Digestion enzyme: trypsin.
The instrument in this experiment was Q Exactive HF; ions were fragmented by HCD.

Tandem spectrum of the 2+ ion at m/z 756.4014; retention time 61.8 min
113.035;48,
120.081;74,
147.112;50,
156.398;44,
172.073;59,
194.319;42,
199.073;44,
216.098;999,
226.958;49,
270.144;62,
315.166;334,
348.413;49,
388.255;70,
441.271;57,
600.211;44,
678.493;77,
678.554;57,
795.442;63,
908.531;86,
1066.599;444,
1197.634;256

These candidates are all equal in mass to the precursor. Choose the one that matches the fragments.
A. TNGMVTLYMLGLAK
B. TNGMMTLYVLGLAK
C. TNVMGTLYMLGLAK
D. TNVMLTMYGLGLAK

C, that is, TNVMGTLYMLGLAK. Count the b and y ions that match: 5 for A, 3 for B, 8 for C and 6 for D.

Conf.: secure
Fragment matches:
m/z 147.112: y1 +K
m/z 388.255: y4 +GLA
m/z 795.442: y7 +YML
m/z 908.531: y8 +L
m/z 1066.599: y10 +GT
m/z 1197.634: y11 +M
m/z 216.098: b2 +TN
m/z 315.166: b3 +V
m/z 199.073: b2-17